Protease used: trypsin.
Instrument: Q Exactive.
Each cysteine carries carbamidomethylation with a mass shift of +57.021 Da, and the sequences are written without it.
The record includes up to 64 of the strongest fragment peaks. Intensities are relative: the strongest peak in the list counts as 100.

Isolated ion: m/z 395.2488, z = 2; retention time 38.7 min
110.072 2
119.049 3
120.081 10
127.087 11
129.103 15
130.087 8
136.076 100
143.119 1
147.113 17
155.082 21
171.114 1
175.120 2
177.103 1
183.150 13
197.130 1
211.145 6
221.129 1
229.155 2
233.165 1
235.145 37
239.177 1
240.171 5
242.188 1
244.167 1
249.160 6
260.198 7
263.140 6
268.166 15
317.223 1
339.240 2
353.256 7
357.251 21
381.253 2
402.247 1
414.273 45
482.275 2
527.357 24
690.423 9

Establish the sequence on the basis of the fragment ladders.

The neutral mass is 788.483 Da for the 2+ precursor at m/z 395.2488.

y series | from C-terminus | start H2O + H+ (19.018):
y1 147.113: +128.095 = K
y2 260.198: +113.085 = L/I
y3 357.251: +97.053 = P
y4 414.273: +57.022 = G
y5 527.357: +113.084 = L/I
y6 690.423: +163.066 = Y
Spacing between the final y ion and MH+: 99.07 = V

Peptide matched to the spectrum: VYIGPLK, computed mass 788.480 Da. The masses do not tell L from I, so that choice is not read from the ladders.

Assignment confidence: very high, 99%
Peaks accounted for: 136.076 [Imm-Y] | 414.273 [y4] | 235.145 [a2] | 527.357 [y5] | 155.082 [internal-GP] | 357.251 [y3] | 147.113 [y1] | 268.166 [internal-IGP] | 129.103 [y1-H2O] | 183.150 [internal-PL-CO] | 127.087 [internal-GP-CO] | 690.423 [y6] | 130.087 [y1-NH3] | 260.198 [y2] | 211.145 [internal-PL] | 263.140 [b2] | 339.240 [y3-H2O] | 381.253 [internal-IGPL] | 242.188 [y2-H2O] | 171.114 [internal-IG] | 143.119 [internal-IG-CO]